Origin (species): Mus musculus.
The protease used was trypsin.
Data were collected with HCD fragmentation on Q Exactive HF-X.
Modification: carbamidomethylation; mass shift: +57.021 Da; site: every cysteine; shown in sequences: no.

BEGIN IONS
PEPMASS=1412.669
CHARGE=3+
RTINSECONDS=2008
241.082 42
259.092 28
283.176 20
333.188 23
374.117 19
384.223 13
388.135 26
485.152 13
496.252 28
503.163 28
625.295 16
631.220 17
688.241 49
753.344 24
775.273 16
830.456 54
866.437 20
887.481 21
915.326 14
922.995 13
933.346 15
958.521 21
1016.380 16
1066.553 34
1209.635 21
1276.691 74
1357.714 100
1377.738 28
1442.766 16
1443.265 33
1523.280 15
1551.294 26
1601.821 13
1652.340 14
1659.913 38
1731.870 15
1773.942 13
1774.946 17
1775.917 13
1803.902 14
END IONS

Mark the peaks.
y3	333.188
y4	496.252
y5	625.295
y7	866.437
y9	1066.553
y11	1276.691
y12	1377.738
y15	1659.913
y15^2	830.456
y16	1773.942
y16^2	887.481
y17^2	922.995
y18^2	958.521
y25^2	1357.714
y27^2	1442.766
y29^2	1551.294
y30^2	1601.821
y31^2	1652.340
b2	259.092
b3	388.135
b4	503.163
b5	631.220
b6	688.241
b7	775.273
b9	933.346
b2-H2O	241.082
b4-H2O	485.152
b9-H2O	915.326
b10-H2O	1016.380
int. PGK	283.176
int. EED	374.117
int. PGKT	384.223
y27^2 isotope	1443.265
y16 isotope	1774.946

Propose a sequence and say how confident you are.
{"(ac)-SEEDQGSGTTTGCGLPSIEQMLAANPGKTPISLLQEYGTR": "99%"}

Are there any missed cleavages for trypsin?
1, located after K28.

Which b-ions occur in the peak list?
b2, b3, b4, b5, b6, b7 and b9.

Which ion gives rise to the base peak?
m/z 1357.714 is identified as y25^2, representing the last 25 residues (PSIEQMLAANPGKTPISLLQEYGTR), charge 2+.